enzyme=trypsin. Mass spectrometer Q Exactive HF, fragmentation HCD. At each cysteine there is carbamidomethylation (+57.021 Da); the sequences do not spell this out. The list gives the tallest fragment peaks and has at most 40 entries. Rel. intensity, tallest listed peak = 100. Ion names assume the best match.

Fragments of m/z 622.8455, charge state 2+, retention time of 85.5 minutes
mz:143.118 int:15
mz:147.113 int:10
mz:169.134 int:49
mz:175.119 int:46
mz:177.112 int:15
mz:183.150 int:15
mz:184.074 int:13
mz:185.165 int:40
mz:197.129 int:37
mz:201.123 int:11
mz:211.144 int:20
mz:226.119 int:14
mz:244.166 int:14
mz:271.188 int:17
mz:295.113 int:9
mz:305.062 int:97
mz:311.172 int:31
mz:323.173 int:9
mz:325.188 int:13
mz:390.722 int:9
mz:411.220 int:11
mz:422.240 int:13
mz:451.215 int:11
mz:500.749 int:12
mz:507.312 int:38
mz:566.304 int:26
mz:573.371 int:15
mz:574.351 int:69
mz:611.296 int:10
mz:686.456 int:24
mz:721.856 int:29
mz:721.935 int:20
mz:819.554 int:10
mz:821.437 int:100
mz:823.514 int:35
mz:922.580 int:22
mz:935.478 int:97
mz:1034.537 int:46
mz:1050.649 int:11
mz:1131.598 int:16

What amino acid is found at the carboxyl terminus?
R, arginine.

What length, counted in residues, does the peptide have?
Its length is 10 residues.

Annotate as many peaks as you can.
m/z 175.119: y1+
m/z 611.296: y4+
m/z 821.437: y6+
m/z 411.220: y6++
m/z 935.478: y7+
m/z 1034.537: y8+
m/z 1131.598: y9+
m/z 566.304: y9++
m/z 211.144: b2+
m/z 183.150: a2+
m/z 311.172: int. PVN
m/z 325.188: int. NPL

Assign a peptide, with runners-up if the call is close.
IPVNPLCIYR
Reliability: 0.99
Also possible: none

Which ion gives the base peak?
Assignment for m/z 821.437: y6+, i.e. the last 6 residues (PLCIYR), charge 1+.

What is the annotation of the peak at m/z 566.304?
m/z 566.304 is labelled y9++, which refers to the last 9 residues (PVNPLCIYR), charge 2+.